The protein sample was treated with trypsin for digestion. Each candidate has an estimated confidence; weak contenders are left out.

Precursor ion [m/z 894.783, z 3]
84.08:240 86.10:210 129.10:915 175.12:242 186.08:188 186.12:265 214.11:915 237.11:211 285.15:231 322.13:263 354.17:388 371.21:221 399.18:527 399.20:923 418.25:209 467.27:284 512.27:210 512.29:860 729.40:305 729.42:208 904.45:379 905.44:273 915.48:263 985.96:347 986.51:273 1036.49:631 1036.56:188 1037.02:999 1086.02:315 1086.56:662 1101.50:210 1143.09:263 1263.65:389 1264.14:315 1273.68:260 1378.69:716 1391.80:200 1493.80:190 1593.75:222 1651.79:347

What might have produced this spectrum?
[+57.0215]-VGANLVTYGVGTDFLYNFFERSR
Match confidence: 0.90

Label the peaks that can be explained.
{"b4": 399.20, "a1": 129.10, "b2": 214.11, "b5": 512.29, "y10": 1378.69, "y17^2+": 1036.49, "y22^2+": 1263.65, "y15^2+": 904.45, "y16^2+": 985.96, "y13": 1651.79, "y18^2+": 1086.02, "y22^2+ M+1": 1264.14, "a2": 186.12, "internal TYG": 322.13, "b9-17": 915.48, "y1": 175.12, "b3": 285.15, "a4": 371.21, "y8-17": 1101.50, "imm(L/I)": 86.10, "y3": 418.25, "internal AN": 186.08}